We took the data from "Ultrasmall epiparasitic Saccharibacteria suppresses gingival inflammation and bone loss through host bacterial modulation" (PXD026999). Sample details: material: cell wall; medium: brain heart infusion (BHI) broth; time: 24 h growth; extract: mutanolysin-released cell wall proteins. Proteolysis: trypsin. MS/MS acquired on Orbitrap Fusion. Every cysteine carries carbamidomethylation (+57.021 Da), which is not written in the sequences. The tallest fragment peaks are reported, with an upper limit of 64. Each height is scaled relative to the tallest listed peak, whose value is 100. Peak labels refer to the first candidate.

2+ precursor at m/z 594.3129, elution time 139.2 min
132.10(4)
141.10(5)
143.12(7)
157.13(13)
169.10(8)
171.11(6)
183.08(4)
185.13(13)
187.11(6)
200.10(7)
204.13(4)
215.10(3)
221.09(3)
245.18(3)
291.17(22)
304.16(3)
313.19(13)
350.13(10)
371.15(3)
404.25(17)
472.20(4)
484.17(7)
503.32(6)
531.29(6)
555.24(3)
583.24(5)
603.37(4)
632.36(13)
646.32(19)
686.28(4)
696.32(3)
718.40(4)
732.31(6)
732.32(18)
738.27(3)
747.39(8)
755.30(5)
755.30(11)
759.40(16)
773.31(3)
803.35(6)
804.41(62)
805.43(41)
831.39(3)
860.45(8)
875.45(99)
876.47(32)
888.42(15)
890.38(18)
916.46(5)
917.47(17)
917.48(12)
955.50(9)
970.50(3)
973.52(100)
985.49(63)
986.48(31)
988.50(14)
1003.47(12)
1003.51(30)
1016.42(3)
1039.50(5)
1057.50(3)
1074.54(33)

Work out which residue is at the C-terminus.
Lysine (K).

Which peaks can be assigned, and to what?
603.37	y5
718.40	y6 +D
805.43	y7 +S
876.47	y8 +A
973.52	y9 +P
215.10	b2 +VD
955.50	y9-H2O
187.11	a2
371.15	int. DPAS

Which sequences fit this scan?
VDPASDIETIK
Probability correct: 0.98
Next best: -

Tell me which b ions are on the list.
b2.

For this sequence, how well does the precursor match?
theoretical_mz=594.3113; error=+2.6 ppm.

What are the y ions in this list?
y5, y6, y7, y8 and y9.